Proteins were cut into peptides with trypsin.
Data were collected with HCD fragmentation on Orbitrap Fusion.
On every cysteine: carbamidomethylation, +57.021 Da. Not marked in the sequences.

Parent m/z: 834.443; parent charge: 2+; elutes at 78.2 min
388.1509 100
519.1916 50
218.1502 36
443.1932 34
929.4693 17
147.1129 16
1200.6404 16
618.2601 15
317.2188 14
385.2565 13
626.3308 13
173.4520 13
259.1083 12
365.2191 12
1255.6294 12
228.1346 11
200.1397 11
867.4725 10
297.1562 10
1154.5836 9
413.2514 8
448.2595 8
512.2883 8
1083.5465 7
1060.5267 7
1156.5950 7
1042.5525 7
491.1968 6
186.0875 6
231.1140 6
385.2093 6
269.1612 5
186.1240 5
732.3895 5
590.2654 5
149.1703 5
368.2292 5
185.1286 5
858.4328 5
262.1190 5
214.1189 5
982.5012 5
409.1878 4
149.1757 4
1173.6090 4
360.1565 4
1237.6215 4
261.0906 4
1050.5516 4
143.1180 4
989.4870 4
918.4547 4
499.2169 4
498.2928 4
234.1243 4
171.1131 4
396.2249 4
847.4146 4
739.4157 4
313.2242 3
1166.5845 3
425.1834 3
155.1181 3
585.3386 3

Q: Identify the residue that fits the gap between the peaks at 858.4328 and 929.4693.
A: A difference of 71.0365 is observed; it matches alanine (A), residue mass 71.0371.

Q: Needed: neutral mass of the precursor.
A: With 1.00728 as the proton mass, (m/z − 1.00728) × 2 = 1666.871 Da.

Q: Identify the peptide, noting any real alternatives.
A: KANVTATDGAINFFAK (high, 99%)

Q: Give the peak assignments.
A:
- 218.1502: y2
- 929.4693: b10
- 147.1129: y1
- 385.2565: a4
- 626.3308: y5
- 365.2191: y3
- 1255.6294: y12
- 200.1397: b2
- 867.4725: y8
- 297.1562: b3-NH3
- 1154.5836: y11
- 413.2514: b4
- 512.2883: y4
- 1083.5465: y10
- 1156.5950: b12
- 1042.5525: b11
- 858.4328: b9
- 982.5012: y9
- 409.1878: NFF internal
- 1237.6215: y12-H2O
- 396.2249: b4-NH3
- 739.4157: y6
- 585.3386: b6

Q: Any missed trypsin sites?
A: 1, located after K1.

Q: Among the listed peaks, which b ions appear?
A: b2, b4, b6, b9, b10, b11 and b12.